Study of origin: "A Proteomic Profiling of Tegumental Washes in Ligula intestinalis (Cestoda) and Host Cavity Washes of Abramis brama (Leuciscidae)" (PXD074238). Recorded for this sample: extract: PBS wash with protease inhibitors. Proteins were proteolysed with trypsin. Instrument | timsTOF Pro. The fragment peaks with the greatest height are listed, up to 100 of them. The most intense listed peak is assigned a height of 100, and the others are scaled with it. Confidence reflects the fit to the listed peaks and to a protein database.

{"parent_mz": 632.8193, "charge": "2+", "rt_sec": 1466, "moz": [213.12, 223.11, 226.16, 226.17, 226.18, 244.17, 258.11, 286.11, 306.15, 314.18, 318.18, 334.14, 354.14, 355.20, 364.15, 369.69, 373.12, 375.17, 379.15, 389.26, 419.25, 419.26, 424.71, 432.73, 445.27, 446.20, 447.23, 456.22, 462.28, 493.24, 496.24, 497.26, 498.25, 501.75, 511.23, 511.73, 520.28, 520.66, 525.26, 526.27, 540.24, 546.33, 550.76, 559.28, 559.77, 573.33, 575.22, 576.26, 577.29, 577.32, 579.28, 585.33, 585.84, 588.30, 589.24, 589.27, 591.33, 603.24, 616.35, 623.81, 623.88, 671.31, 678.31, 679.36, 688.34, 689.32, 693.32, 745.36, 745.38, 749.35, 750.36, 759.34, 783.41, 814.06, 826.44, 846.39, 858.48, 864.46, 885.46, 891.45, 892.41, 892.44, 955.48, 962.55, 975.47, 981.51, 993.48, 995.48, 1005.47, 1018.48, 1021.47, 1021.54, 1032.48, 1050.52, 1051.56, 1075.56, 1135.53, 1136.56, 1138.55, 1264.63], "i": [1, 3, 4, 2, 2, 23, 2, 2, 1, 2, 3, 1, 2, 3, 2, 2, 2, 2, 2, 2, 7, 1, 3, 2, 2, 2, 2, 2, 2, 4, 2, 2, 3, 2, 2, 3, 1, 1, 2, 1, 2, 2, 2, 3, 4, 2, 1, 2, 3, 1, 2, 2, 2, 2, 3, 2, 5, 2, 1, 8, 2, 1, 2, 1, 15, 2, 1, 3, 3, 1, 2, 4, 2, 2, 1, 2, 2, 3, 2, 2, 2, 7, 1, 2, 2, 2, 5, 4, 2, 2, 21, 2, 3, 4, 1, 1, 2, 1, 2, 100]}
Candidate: YVRPGN(+0.98)GFEPK [0.98]
PTMs: deamidation on N6
Molecular formula: C58H85N15O17
Calculated monoisotopic mass: 1263.6248 Da
Precursor error: -0.6 ppm
Explained intensity: 58%
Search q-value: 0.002
Precursor neutral mass: 1263.624 Da
Marked peaks:
244.17: y(2)
334.14: internal GFE
355.20: y(3)-H2O
375.17: y(7)²⁺
419.25: b(3)
493.24: y(9)-NH3²⁺
501.75: y(9)²⁺
511.23: b(9)²⁺
520.28: y(4)
550.76: b(10)-H2O²⁺
559.28: y(5)-H2O
559.77: b(10)²⁺
577.29: y(5)
603.24: internal PGN(+0.98)GFE
623.81: prec-H2O²⁺
671.31: b(6)-NH3
688.34: b(6)
745.36: b(7)
749.35: y(7)
846.39: y(8)
892.44: b(8)
993.48: a(9)
1021.47: b(9)
1264.63: prec